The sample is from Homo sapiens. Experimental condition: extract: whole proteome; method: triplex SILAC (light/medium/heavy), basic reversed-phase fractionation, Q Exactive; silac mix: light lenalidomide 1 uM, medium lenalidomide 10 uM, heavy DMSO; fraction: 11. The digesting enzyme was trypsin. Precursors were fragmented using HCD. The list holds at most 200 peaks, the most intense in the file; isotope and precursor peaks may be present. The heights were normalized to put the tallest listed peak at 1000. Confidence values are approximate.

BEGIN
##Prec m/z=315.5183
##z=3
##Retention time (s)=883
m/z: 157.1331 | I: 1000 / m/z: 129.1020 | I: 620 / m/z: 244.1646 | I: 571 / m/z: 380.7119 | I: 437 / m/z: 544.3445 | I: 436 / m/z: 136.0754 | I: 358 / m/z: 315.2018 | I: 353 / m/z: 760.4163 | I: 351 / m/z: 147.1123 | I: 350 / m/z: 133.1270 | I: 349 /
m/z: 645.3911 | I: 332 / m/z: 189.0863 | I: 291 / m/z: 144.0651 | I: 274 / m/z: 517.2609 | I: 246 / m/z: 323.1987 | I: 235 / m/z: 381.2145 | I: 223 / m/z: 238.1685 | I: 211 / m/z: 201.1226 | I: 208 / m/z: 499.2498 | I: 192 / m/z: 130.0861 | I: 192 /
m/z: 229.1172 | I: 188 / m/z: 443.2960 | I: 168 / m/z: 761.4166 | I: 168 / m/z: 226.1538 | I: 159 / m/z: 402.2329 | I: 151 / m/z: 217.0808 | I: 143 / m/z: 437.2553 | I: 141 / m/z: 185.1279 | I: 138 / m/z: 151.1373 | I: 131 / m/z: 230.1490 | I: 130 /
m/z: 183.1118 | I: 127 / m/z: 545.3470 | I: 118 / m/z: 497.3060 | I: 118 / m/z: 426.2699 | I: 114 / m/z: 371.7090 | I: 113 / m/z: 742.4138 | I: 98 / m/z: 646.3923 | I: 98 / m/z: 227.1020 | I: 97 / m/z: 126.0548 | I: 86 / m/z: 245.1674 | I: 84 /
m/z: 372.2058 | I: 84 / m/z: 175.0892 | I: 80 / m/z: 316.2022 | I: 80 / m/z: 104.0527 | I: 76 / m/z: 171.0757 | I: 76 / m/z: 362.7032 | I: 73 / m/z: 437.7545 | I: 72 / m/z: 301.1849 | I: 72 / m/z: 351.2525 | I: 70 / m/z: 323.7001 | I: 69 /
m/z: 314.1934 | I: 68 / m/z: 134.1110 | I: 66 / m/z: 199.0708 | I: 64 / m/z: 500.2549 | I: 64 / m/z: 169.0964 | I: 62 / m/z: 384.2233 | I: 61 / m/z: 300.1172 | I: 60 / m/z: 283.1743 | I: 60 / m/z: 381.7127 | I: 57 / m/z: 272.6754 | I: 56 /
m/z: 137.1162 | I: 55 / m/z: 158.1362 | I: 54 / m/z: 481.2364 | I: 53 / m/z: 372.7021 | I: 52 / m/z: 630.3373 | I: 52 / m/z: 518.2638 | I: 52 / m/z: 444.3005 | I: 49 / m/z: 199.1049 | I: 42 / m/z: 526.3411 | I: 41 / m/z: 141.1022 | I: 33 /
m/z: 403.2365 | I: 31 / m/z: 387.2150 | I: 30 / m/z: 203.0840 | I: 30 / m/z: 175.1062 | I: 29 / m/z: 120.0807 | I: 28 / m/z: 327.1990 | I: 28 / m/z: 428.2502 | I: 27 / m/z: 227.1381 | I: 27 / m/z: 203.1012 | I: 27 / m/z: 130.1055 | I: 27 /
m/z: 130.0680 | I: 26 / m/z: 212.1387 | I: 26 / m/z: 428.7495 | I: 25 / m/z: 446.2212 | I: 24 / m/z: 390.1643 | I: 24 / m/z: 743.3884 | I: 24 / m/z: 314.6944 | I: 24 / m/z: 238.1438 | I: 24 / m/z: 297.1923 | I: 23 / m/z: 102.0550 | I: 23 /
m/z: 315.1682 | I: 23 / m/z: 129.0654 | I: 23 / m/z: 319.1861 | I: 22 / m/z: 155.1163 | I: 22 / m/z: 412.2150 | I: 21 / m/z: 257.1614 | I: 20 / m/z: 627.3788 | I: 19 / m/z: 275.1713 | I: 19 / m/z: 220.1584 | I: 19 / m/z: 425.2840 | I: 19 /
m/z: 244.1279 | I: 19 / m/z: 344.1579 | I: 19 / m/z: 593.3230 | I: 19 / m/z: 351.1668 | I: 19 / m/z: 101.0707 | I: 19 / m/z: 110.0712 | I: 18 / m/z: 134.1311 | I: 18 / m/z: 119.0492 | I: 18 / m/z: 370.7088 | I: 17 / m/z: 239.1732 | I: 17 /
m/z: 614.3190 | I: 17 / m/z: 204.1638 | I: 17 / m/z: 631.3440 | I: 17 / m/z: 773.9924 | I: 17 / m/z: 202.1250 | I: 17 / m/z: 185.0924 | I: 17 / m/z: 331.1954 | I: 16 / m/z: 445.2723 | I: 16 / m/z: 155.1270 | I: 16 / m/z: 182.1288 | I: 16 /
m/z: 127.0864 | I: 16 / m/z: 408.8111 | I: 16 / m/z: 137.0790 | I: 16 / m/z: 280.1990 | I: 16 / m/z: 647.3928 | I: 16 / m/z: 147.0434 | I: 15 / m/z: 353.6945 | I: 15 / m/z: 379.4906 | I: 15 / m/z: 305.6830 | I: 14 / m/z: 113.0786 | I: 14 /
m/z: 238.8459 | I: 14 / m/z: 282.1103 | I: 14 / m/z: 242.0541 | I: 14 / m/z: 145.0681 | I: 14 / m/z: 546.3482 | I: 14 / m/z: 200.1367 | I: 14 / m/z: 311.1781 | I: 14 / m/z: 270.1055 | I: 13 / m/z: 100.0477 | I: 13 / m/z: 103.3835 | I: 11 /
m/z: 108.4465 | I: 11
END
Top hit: ALDTTKAPK 99%
Mods: none; Chemical formula: C41H73N11O14; Theoretical neutral mass: 943.5338 Da; Share of listed intensity explained: 64%; Cleavages seen: 8 of 8; Source protein: Zinc finger protein Helios (IKZF2, Q9UKS7); Protein positions: 443-451; Organism: Homo sapiens; Order taken from the database: none
Peak labels: 147.1123 (y1), 244.1646 (y2), 443.2960 (y4), 544.3445 (y5), 272.6754 (y5(2+)), 645.3911 (y6), 323.1987 (y6(2+)), 760.4163 (y7), 380.7119 (y7(2+)), 437.2553 (y8(2+)), 185.1279 (b2), 630.3373 (b6), 129.1020 (y1-H2O), 130.0861 (y1-NH3), 226.1538 (y2-H2O), 227.1381 (y2-NH3), 297.1923 (y3-H2O), 425.2840 (y4-H2O), 426.2699 (y4-NH3), 627.3788 (y6-H2O), 742.4138 (y7-H2O), 743.3884 (y7-NH3), 371.7090 (y7-H2O(2+)), 428.2502 (y8-H2O(2+)), 157.1331 (a2), 141.1022 (internal AP-CO), 169.0964 (internal AP), 175.1062 (internal TT-CO), 185.0924 (internal TT-H2O), 189.0863 (internal DT-CO), 199.0708 (internal DT-H2O), 200.1367 (internal KA), 201.1226 (internal LD-CO), 203.1012 (internal TT), 212.1387 (internal TK-H2O), 217.0808 (internal DT), 229.1172 (internal LD), 230.1490 (internal TK), 283.1743 (internal TKA-H2O), 301.1849 (internal TKA), 331.1954 (internal TTK), 402.2329 (internal TTKA), 446.2212 (internal DTTK), 130.1055 (y1-H2O isotope), 158.1362 (a2 isotope), 202.1250 (internal LD-CO isotope), 245.1674 (y2 isotope), 323.7001 (y6(2+) isotope), 381.2145 (y7(2+) isotope), 381.7127 (y7(2+) 2nd isotope), 403.2365 (internal TTKA isotope), 428.7495 (y8-H2O(2+) isotope), 437.7545 (y8(2+) isotope), 444.3005 (y4 isotope), 545.3470 (y5 isotope), 546.3482 (y5 2nd isotope), 631.3440 (b6 isotope), 646.3923 (y6 isotope), 647.3928 (y6 2nd isotope), 761.4166 (y7 isotope)